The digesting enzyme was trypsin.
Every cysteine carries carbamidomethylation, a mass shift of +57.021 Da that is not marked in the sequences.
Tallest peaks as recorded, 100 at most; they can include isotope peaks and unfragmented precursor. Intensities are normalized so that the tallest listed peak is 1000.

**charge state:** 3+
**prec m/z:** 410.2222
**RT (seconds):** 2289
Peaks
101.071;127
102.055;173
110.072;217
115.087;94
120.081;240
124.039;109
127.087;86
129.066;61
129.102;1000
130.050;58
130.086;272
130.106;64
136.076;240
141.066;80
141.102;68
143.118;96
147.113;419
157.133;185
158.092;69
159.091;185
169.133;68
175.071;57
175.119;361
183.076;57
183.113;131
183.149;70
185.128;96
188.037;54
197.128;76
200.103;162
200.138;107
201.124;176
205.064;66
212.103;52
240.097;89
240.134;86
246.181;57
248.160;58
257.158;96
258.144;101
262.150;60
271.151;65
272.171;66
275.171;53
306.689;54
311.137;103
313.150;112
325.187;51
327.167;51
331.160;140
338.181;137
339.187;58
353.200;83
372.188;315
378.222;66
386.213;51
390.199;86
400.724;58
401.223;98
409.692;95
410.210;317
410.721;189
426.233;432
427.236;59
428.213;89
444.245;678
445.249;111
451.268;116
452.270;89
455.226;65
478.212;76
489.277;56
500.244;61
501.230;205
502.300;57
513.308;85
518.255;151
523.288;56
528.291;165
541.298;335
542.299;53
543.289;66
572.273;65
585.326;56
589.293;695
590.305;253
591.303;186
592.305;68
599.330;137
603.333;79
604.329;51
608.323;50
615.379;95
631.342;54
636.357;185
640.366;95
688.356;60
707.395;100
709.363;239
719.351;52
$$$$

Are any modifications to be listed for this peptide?
Yes. Reportable: formylation on S9.

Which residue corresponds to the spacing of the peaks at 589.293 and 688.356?
The gap is 99.063, which matches valine (V), residue mass 99.068.

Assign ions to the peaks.
147.113 y1 | 275.171 y2 | 390.199 y3 | 518.255 y4 | 589.293 y5 | 688.356 y6 | 331.160 b3 | 444.245 b4 | 541.298 b5 | 271.151 b5(2+) | 640.366 b6 | 129.102 y1-H2O | 130.086 y1-NH3 | 258.144 y2-NH3 | 372.188 y3-H2O | 500.244 y4-H2O | 501.230 y4-NH3 | 572.273 y5-NH3 | 313.150 b3-H2O | 426.233 b4-H2O | 523.288 b5-H2O | 262.150 b5-H2O(2+) | 175.071 a2 | 101.071 immonium Q | 130.106 y1-H2O iso1 | 427.236 b4-H2O iso1 | 445.249 b4 iso1 | 542.299 b5 iso1

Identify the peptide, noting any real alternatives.
DSKLPVAQS[Formyl]QK
Confidence: 90%

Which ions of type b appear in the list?
b3, b4, b5 and b6.

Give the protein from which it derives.
MICOS complex subunit Mic60 (Immt, Q8CAQ8), residues 120 to 130.